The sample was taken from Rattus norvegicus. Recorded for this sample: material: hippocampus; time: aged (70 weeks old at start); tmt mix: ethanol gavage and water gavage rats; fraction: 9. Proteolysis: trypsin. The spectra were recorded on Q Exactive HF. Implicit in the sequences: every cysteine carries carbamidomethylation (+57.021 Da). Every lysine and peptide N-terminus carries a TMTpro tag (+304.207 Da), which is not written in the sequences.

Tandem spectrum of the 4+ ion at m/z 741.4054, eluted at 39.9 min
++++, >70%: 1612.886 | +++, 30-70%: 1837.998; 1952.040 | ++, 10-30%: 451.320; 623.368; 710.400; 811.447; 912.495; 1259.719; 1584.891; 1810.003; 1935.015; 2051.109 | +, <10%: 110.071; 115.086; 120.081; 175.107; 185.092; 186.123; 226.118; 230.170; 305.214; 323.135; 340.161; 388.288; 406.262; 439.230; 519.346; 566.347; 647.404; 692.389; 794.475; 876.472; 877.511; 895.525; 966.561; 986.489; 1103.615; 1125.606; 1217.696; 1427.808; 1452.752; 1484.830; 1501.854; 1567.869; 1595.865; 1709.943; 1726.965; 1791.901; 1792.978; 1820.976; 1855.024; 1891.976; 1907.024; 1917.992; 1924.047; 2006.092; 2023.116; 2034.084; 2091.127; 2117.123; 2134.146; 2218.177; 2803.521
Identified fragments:
451.32 y1
566.35 y2
623.37 y3
710.40 y4
811.45 y5
912.50 y6
1125.61 y8
406.26 b1
519.35 b2
647.40 b3
794.48 b4
895.53 b5
966.56 b6
1103.62 b7
1259.72 b8
1427.81 b10
1484.83 b11
1612.89 b12
1709.94 b13
1838.00 b14
1952.04 b15
2051.11 b16
692.39 y4-H2O
877.51 b5-H2O
1595.87 b12-NH3
1820.98 b14-NH3
1935.02 b15-NH3
2034.08 b16-NH3
2134.15 b17-H2O
1584.89 a12
1810.00 a14
1924.05 a15
2023.12 a16
226.12 int(QP)
340.16 int(PQN)
439.23 int(PQNV)
110.07 immonium H
120.08 immonium F
305.21 intact tag
Ranking:
* TLQFTAHRPAGQPQNVTTSGDK: almost certain
Elemental formula: C116[13C]14H210N34[15N]4O40
Theoretical neutral mass: 2961.5918 Da
Explained intensity: 88%
Bond coverage: 20 of 21
From protein: ADP-ribosylation factor GTPase-activating protein 1 (Arfgap1, Q62848)
Position in protein: 141-162
Residues the ladder does not order: P9-A10